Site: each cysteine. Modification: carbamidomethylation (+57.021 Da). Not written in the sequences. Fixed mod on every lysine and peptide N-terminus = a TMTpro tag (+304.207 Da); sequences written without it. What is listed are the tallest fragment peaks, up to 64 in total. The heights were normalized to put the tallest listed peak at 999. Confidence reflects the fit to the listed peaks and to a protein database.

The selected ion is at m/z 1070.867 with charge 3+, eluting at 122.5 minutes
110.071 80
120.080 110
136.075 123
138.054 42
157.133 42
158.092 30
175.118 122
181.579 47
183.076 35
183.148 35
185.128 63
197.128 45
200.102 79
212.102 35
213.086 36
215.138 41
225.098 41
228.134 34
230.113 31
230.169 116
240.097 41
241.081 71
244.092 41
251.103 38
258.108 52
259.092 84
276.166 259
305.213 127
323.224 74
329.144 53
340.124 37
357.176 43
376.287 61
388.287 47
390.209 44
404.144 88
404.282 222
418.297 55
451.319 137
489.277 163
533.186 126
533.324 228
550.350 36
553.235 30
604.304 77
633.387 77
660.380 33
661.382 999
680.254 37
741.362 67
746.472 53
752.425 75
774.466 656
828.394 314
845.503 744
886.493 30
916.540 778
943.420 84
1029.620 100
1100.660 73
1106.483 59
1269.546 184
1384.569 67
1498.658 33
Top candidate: VEQIAAIAQELNELDYYDSHN[+0.9840]VNTR, high
Molecular formula: C133[13C]7H217N35[15N]2O49 | Calculated monoisotopic mass: 3209.5801 Da | Share of listed intensity explained: 80% | Neutral mass: 3209.579 Da | Residues whose order the peaks leave open: Q9-L14
Peak labels:
110.071 80 Imm-H
120.080 110 unassigned
136.075 123 Imm-Y
138.054 42 unassigned
157.133 42 int. IA-CO
158.092 30 y1-NH3
175.118 122 y1
181.579 47 unassigned
183.076 35 unassigned
183.148 35 unassigned
185.128 63 int. IA
197.128 45 unassigned
200.102 79 int. AQ
212.102 35 unassigned
213.086 36 unassigned
215.138 41 unassigned
225.098 41 int. SH
228.134 34 int. LN
230.113 31 int. EQ-CO
230.169 116 unassigned
240.097 41 int. EQ-H2O
241.081 71 unassigned
244.092 41 int. NE
251.103 38 unassigned
258.108 52 int. EQ
259.092 84 unassigned
276.166 259 y2
305.213 127 cleaved tag
323.224 74 unassigned
329.144 53 int. AQE
340.124 37 int. DSH
357.176 43 int. ELN
376.287 61 a1
388.287 47 unassigned
390.209 44 y3
404.144 88 unassigned
404.282 222 b1
418.297 55 unassigned
451.319 137 unassigned
489.277 163 y4
533.186 126 unassigned
533.324 228 b2
550.350 36 unassigned
553.235 30 unassigned
604.304 77 y5
633.387 77 a3
660.380 33 unassigned
661.382 999 b3
680.254 37 unassigned
741.362 67 y6
746.472 53 a4
752.425 75 unassigned
774.466 656 b4
828.394 314 y7
845.503 744 b5
886.493 30 unassigned
916.540 778 b6
943.420 84 y8
1029.620 100 b7
1100.660 73 b8
1106.483 59 y9
1269.546 184 y10
1384.569 67 y11
1498.658 33 unassigned

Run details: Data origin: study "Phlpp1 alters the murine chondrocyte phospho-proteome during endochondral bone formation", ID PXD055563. In terms of species, the sample is from Mus musculus. Proteins were digested with trypsin. The instrument in this experiment was Orbitrap Fusion Lumos.